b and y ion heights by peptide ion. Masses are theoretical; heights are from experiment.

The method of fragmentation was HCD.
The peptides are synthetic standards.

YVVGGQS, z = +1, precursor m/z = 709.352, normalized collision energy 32
263.139,100% b2;
447.220,40% y5;
234.108,18% y2;
348.151,18% y4;
362.207,17% b3;
419.229,9% b4;
291.130,7% y3;
604.309,6% b6

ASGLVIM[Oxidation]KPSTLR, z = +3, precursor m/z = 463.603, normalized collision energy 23
615.866,100% y11(2+);
530.813,66% y9(2+);
481.279,41% y8(2+);
659.382,41% y12(2+);
159.076,23% b2;
424.737,11% y7(2+);
573.336,10% y5;
587.355,10% y10(2+);
329.182,8% b4;
428.250,6% b5;
216.098,3% b3;
701.430,3% y6;
457.262,2% b9(2+);
607.844,2% b12(2+);
848.466,2% y7;
351.219,1% y6(2+);
476.283,1% y4;
961.550,1% y8

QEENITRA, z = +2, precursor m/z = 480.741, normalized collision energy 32
703.373,100% y6;
347.204,87% y3;
574.331,76% y5;
460.288,52% y4;
436.217,49% b7(2+);
832.416,33% y7;
246.156,27% y2;
258.108,9% b2

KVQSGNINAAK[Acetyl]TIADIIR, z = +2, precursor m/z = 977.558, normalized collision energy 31
1227.706,100% y11;
1042.625,49% y9;
1598.886,46% y15;
1113.663,43% y10;
401.287,40% y3;
801.483,40% y7;
1511.854,30% y14;
971.588,24% y8;
1340.790,24% y12;
587.351,23% y5;
175.119,19% y1;
1454.833,19% y13;
700.435,14% y6;
516.314,13% y4;
727.410,12% b7;
1726.945,12% y16;
356.229,7% b3;
913.510,7% y17(2+);
288.203,6% y2;
863.976,6% y16(2+);
1826.013,6% y17;
614.326,5% b6;
983.527,5% b10;
443.261,4% b4;
684.386,4% b13(2+);
1153.632,4% b11

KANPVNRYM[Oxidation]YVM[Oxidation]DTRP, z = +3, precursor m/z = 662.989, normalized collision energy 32
373.219,100% y3;
837.392,25% y13(2+);
894.414,17% y14(2+);
314.182,14% b3;
929.932,13% y15(2+);
807.874,11% b13(2+);
200.139,10% b2;
116.071,7% y1;
635.282,5% y5;
739.332,5% y11(2+);
676.843,4% b11(2+);
488.246,3% y4;
627.308,3% b10(2+);
734.350,3% y6;
788.866,3% y12(2+);
272.172,1% y2;
510.303,1% b5;
545.777,1% b9(2+)

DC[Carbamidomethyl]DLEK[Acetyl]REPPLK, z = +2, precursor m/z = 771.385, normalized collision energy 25
713.872,100% y11(2+);
1088.468,92% b8;
454.302,83% y4;
576.343,50% y9(2+);
1395.657,21% b11;
391.092,16% b3;
641.790,16% b10(2+);
593.264,15% b9(2+);
909.552,15% y7;
1038.594,15% y8;
147.113,12% y1;
583.345,11% y5;
544.737,10% b8(2+);
1185.521,10% b9;
633.856,9% y10(2+);
1266.705,7% y10;
357.250,5% y3;
959.425,5% b7;
276.065,4% b2;
698.332,4% b11(2+)

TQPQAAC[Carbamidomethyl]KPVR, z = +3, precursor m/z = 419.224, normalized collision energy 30
513.779,100% y9(2+);
801.440,71% y7;
230.114,30% b2;
730.403,24% y6;
371.240,22% y3;
929.499,18% y8;
659.366,14% y5;
401.224,13% y7(2+);
465.253,13% y8(2+);
175.119,8% y1;
499.335,7% y4;
330.187,3% y5(2+);
365.705,3% y6(2+);
186.124,2% y3(2+)

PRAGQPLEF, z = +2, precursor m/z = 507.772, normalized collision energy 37
510.278,100% b5;
304.169,47% b6(2+);
166.086,30% y1;
720.415,20% b7;
255.643,14% b5(2+);
849.458,13% b8;
382.220,5% b4;
254.161,4% b2;
607.331,3% b6;
295.129,2% y2;
360.711,1% b7(2+);
505.266,1% y4

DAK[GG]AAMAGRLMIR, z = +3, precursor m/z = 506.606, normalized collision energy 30
545.305,100% y10(2+);
509.786,31% y9(2+);
666.374,25% y11(2+);
429.209,10% b3;
474.268,7% y8(2+);
550.287,5% b10(2+);
175.119,3% y1;
187.071,3% b2;
408.747,3% y7(2+);
500.246,2% b4;
701.892,2% y12(2+)

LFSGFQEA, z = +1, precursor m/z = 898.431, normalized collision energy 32
261.160,100% b2;
347.156,67% y3;
552.282,40% b5;
348.192,31% b3;
680.340,20% b6;
494.225,13% y4;
809.383,13% b7;
219.098,9% y2;
638.278,9% y6;
785.346,4% y7